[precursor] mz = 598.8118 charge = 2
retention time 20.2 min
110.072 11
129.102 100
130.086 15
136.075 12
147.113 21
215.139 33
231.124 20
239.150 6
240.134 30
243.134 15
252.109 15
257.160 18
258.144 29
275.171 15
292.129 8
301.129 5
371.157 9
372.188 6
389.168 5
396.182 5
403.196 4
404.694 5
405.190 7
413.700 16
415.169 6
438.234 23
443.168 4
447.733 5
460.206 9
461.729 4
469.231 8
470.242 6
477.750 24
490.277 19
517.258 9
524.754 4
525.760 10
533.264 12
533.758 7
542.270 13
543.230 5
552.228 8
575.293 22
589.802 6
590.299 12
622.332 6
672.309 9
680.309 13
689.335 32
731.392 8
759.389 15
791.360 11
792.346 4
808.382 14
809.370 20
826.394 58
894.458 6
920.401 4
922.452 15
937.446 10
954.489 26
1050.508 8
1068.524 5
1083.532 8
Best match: IEKHNHYQK
P(correct): 99%
Lower-ranked matches: nothing close
Mods: none
Theoretical neutral mass: 1195.6098 Da
Mass error: -0.6 ppm
Intensity explained: 80%
Backbone bonds with an ion: 8 of 8
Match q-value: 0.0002
Protein's organism: Homo sapiens
Residues the ladder does not order: none
Ion assignments: 110.072 immonium H, 129.102 y1-H2O, 130.086 y1-NH3, 136.075 immonium Y, 147.113 y1, 215.139 a2, 243.134 b2, 252.109 HN internal, 257.160 y2-H2O, 258.144 y2-NH3, 275.171 y2, 292.129 YQ internal, 301.129 HY internal, 389.168 HNH internal, 405.190 y6-NH3^2, 413.700 y6^2, 415.169 NHY internal, 438.234 y3, 461.729 b7^2, 469.231 y7-NH3^2, 477.750 y7^2, 490.277 b4-H2O, 525.760 b8^2, 533.264 y8-H2O^2, 533.758 y8-NH3^2, 542.270 y8^2, 543.230 NHYQ internal, 552.228 HNHY internal, 575.293 y4, 589.802 parent-H2O^2, 590.299 parent-NH3^2, 622.332 b5, 672.309 y5-NH3, 689.335 y5, 731.392 a6, 759.389 b6, 809.370 y6-NH3, 826.394 y6, 894.458 a7, 922.452 b7, 954.489 y7, 1050.508 b8, 1083.532 y8

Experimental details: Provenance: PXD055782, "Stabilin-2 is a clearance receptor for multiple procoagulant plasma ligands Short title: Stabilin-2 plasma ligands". The sample originates from Homo sapiens. Sample conditions: material: cultured cells incubated with human plasma; treatment: human plasma and biotin (TurboID proximity labeling); extract: streptavidin pull-down of biotinylated proteins. The proteins were cleaved with trypsin. Note that the data were acquired on Q Exactive with HCD fragmentation.